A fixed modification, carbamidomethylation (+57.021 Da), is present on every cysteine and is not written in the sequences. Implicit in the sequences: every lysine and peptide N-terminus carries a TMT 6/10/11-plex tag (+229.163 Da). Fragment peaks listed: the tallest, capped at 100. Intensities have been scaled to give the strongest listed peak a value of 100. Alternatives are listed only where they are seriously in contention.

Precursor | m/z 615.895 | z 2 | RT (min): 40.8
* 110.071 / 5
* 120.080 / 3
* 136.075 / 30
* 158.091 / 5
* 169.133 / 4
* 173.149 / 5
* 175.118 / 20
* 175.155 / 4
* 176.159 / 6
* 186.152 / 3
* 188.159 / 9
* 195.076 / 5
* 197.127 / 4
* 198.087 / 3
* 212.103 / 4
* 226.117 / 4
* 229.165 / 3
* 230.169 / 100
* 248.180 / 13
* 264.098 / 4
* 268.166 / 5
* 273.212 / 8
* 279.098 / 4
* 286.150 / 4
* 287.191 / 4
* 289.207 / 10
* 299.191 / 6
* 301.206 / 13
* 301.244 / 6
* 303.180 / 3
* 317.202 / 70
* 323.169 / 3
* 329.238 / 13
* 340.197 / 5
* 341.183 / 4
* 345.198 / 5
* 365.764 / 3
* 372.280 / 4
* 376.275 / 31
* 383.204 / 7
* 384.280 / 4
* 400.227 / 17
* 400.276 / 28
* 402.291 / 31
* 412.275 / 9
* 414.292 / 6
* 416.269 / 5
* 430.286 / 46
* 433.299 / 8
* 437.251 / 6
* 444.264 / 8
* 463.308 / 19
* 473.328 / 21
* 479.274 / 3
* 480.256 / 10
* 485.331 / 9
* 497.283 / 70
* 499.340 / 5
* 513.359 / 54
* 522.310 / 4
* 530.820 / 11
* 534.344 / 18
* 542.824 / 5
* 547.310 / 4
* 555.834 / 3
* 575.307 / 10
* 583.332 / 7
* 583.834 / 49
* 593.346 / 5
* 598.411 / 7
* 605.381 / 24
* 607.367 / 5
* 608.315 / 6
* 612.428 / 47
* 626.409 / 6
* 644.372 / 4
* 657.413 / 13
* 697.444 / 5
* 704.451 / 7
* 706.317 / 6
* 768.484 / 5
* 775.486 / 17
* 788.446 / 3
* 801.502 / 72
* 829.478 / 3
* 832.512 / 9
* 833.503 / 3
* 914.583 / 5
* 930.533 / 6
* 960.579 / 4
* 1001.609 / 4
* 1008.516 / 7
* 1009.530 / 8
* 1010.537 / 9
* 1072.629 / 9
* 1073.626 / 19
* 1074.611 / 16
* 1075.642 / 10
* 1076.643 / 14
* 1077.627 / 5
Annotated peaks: y1 = 376.275, y2 = 463.308, y3 = 534.344, y4 = 605.381, y5 = 704.451, y6 = 801.502, y7 = 914.583, b1 = 317.202, b2 = 430.286, b4 = 626.409, b5 = 697.444, b6 = 768.484, b2-H2O = 412.275, a1 = 289.207, a2 = 402.291, a3 = 499.340, a4 = 598.411, internal PVA = 268.166, tag ion = 230.169
Hits:
  SIPVAASK - almost certain, 99%
Modified residues: only the fixed ones
Formula: C50[13C]8H101N11[15N]2O15
Monoisotopic mass: 1229.7749 Da
Bond coverage: 7 of 7
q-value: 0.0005
Protein match: Gamma-tubulin complex component 2 (Tubgcp2, Q921G8)
Specificity: one end was not made by the enzyme
Order taken from the database: none

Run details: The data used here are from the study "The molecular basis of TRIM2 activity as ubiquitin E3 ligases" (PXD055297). The study's record names Homo sapiens and Mus musculus. Recorded for this sample: method: TMT isobaric labelling, high pH reversed-phase fractionation, nanoLC-MS/MS DDA; fraction: fraction 3. Proteolysis: trypsin. Ion dissociation was performed by HCD.